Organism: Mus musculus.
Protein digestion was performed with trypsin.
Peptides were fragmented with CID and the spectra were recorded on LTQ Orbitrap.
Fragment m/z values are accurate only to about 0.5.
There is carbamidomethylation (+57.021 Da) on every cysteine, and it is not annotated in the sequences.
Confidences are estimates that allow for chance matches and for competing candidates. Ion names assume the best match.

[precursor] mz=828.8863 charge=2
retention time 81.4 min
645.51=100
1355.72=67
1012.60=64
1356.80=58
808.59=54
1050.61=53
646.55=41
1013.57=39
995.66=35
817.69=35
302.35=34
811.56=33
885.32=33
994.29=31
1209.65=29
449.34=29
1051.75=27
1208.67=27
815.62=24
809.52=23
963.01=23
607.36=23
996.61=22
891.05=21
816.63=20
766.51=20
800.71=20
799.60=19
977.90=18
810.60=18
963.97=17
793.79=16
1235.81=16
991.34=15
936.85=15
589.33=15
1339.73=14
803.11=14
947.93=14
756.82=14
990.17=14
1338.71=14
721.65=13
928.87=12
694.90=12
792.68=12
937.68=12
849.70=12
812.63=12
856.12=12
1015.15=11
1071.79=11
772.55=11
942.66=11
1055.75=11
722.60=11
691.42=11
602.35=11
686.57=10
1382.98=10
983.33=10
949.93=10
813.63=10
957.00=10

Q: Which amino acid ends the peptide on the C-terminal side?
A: The residue is tryptophan (W).

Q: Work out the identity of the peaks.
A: 302.35 y2 +PW; 449.34 y3 +F; 645.51 y5 +PV; 808.59 y6 +Y; 1050.61 y8 +NQ; 607.36 b5; 1012.60 b8 +NQY; 1208.67 b10 +PV; 1355.72 b11 +F; 589.33 b5-H2O; 1338.71 b11-NH3; 646.55 y5 isotope; 809.52 y6 isotope; 1013.57 b8 isotope; 1051.75 y8 isotope; 1339.73 b11-NH3 isotope; 1356.80 b11 isotope

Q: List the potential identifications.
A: TYNDLNQYPVFPW
Chance of being right: 99%

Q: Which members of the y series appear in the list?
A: y2, y3, y5, y6 and y8.

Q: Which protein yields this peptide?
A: Neurobeachin (Nbea, Q9EPN1), residues 2300 to 2312.

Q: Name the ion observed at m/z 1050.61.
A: The annotation at m/z 1050.61 is y8, which stands for the last 8 residues (NQYPVFPW), charge 1+.